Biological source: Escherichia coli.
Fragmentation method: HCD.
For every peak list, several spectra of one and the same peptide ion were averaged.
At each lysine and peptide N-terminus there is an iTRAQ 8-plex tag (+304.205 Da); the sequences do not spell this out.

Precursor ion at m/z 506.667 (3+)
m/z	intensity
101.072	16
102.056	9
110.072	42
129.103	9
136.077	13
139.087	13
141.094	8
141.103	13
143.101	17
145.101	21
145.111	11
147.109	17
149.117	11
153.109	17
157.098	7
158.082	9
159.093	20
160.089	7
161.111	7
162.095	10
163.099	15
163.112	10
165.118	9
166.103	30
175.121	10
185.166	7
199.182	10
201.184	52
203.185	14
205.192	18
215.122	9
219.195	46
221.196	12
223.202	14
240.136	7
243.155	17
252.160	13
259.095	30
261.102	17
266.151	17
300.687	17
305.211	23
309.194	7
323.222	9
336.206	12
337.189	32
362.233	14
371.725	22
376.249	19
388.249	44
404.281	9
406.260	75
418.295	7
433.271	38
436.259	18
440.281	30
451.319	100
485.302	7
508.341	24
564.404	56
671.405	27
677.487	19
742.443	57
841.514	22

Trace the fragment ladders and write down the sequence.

Taking the precursor at m/z 506.667 with its charge of 3+, we get a neutral mass of 1516.979 Da.

Starting from water plus a proton (19.018), the y series reads from the C-terminus:
y1 451.319: +432.301 = K(+304.21)
y2 564.404: +113.085 = L/I
y3 677.487: +113.083 = L/I
End of the y ladder to MH+: 840.50 = a gap, left open

b ladder (N-terminus first), start = proton (1.007):
b1 406.260: +405.253 = T with the terminal +304.21
b ion 671.405: +265.145 = a gap, left open
b ion 742.443: +71.038 = A
b ion 841.514: +99.071 = V
Last b ion to MH+ minus water: 658.46 = a gap, left open

Combined: T[gap 265.145]AVLLK. These steps give only the mass of each gap. L = Leu or Ile.

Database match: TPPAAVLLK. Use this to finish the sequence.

The gap of 265.145 is PPA, calculated 265.143.
Whole peptide: calculated 1516.980 Da, measured 1516.979.

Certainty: very strong, 99%
Assignments: 240.136: PAA internal | 266.151: PPA internal | 305.211: intact tag | 337.189: PPAA internal | 406.260: b1 | 436.259: PPAAV internal | 451.319: y1 | 485.302: b2-H2O | 508.341: y7²⁺ | 564.404: y2 | 671.405: b4 | 677.487: y3 | 742.443: b5 | 841.514: b6